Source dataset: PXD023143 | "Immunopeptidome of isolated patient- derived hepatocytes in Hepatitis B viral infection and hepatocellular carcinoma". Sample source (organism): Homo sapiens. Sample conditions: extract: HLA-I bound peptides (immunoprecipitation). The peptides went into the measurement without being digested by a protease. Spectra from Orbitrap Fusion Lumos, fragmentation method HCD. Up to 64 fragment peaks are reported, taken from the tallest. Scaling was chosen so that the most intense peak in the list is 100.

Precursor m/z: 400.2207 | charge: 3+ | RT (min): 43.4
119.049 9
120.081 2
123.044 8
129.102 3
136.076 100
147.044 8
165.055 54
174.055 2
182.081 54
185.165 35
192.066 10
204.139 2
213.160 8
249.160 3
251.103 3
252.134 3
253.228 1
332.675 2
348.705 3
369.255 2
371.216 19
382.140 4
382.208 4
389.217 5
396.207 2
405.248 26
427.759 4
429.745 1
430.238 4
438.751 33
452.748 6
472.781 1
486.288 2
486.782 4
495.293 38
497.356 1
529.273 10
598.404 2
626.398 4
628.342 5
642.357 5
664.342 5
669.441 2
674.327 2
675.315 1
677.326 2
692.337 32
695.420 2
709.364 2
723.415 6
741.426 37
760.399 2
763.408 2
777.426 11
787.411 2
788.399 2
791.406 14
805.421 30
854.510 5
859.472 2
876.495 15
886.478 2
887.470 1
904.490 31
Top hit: LVKREDYLY (confident, 99%)
Theoretical neutral mass: 1197.6394 Da
Precursor error: +0.7 ppm
Bond coverage: 6 of 8
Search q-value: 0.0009
Fragment assignments:
imm. Y: 136.076
y1: 182.081
a2: 185.165
b2: 213.160
b6^2: 371.216
b7^2: 452.748
b4: 497.356
KRED internal: 529.273
a5: 598.404
b5: 626.398
b6-H2O: 723.415
b6: 741.426
a7: 876.495
b7-H2O: 886.478
b7-NH3: 887.470
b7: 904.490